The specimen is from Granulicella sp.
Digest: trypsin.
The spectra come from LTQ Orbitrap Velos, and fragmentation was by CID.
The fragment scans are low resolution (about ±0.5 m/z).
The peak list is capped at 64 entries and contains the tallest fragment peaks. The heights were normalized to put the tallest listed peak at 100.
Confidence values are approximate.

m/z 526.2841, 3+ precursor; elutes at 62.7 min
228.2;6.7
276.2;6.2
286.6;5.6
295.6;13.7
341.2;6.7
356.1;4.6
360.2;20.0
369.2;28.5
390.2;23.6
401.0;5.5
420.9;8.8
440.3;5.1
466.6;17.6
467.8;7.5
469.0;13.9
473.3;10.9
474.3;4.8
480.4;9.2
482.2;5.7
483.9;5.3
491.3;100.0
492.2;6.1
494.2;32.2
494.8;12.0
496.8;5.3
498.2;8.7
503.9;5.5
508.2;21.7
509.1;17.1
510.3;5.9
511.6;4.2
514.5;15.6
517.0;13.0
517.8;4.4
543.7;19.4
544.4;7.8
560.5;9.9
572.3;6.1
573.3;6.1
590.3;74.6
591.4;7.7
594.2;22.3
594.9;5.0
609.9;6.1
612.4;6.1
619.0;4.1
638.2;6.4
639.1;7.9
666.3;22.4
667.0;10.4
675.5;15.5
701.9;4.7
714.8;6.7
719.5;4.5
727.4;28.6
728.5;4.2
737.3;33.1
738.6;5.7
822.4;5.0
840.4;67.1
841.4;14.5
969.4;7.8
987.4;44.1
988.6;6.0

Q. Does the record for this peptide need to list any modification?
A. No, none to report.

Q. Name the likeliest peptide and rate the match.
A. VQLVGDDLFVTNTR - 99%

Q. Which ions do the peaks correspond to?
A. {"228.2": "b2", "276.2": "y2", "295.6": "y5 2+", "341.2": "b3", "369.2": "y6 2+", "390.2": "y3", "420.9": "b8 2+", "440.3": "b4", "491.3": "y4", "492.2": "y4 iso1", "494.2": "b9 2+", "543.7": "b10 2+", "590.3": "y5", "591.4": "y5 iso1", "594.2": "b11 2+ or b6-H2O", "612.4": "b6", "619.0": "y11 2+", "666.3": "y12-H2O 2+", "675.5": "y12 2+", "701.9": "b13 2+", "719.5": "y6-H2O", "727.4": "b7", "728.5": "b7 iso1", "737.3": "y6", "822.4": "b8-H2O", "840.4": "b8", "841.4": "b8 iso1", "987.4": "b9", "988.6": "b9 iso1"}

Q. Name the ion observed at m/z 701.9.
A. At m/z 701.9: b13 2+, corresponding to the first 13 residues (VQLVGDDLFVTNT), charge 2+.

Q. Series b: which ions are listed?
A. b2, b3, b4, b6, b7, b8, b9, b10 and b13.